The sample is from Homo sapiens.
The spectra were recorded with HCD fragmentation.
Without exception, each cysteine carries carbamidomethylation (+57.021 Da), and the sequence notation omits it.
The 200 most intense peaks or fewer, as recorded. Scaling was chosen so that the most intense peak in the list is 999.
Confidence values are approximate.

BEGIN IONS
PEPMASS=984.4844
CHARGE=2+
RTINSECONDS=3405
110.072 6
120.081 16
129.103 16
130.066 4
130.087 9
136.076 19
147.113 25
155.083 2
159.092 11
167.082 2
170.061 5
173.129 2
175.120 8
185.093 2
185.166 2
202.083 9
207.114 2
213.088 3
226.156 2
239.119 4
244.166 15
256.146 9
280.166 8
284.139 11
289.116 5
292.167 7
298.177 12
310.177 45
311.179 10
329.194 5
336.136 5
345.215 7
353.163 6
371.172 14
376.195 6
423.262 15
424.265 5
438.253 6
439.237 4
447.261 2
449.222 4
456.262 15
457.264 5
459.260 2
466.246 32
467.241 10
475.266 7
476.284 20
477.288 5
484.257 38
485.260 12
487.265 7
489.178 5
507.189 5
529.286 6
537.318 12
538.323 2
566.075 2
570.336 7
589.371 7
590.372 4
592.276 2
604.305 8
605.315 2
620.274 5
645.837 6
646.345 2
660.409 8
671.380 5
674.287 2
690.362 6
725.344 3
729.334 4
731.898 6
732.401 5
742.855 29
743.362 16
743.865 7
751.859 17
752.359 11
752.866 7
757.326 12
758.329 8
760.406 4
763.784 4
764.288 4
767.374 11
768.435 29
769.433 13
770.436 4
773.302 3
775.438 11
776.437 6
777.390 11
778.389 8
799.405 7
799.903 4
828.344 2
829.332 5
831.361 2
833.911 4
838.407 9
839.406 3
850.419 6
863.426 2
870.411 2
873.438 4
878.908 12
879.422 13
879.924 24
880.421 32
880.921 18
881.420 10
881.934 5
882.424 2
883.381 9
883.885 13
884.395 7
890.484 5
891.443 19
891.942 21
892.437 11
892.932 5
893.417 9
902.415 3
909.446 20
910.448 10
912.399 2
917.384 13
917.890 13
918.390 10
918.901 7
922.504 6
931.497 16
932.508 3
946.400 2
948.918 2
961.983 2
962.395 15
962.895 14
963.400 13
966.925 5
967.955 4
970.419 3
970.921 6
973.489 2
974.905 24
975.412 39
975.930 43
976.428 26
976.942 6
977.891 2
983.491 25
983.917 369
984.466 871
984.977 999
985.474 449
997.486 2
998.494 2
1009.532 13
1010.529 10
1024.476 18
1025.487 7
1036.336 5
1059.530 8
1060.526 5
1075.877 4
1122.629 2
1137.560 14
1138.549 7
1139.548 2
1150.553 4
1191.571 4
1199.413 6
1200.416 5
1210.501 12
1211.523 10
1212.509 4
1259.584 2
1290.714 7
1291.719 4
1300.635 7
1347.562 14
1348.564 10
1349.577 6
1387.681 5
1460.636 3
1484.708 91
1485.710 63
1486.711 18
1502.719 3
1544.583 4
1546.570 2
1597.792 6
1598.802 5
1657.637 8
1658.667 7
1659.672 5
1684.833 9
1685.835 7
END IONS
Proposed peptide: WPSLPSYLDAAYEVNSR
Est. probability: 99%
Modifications: none
Monoisotopic mass: 1966.9425 Da
Precursor mass error: +6.0 ppm
Intensity explained: 14%
Bonds covered: 14 of 16
Source protein: Stromelysin-2 (MMP10, P09238)
Organism: Homo sapiens
Precursor neutral mass: 1966.954 Da
Residues the ladder does not order: P5-S6, N15-S16
Annotated peaks: 136.076 [immonium Y], 159.092 [immonium W], 175.120 [y1], 256.146 [a2], 280.166 [internal PSL-H2O], 284.139 [b2], 298.177 [internal PSL], 353.163 [b3-H2O], 371.172 [b3], 376.195 [y3], 456.262 [a4], 457.264 [a4 iso1], 466.246 [b4-H2O], 475.266 [y4], 484.257 [b4], 485.260 [b4 iso1], 604.305 [y5], 742.855 [y13 2+], 743.362 [y13 2+ iso1], 743.865 [y13 2+ iso2], 767.374 [y6], 799.405 [y14 2+], 799.903 [y14 2+ iso1], 833.911 [y15-H2O 2+], 838.407 [y7], 839.406 [y7 iso1], 891.443 [y16 2+], 891.942 [y16 2+ iso1], 892.437 [y16 2+ iso2], 892.932 [y16 2+ iso3], 909.446 [y8], 910.448 [y8 iso1], 1024.476 [y9], 1025.487 [y9 iso1], 1059.530 [b9], 1060.526 [b9 iso1], 1137.560 [y10], 1300.635 [y11], 1484.708 [y13], 1485.710 [y13 iso1], 1486.711 [y13 iso2], 1597.792 [y14], 1598.802 [y14 iso1], 1684.833 [y15], 1685.835 [y15 iso1]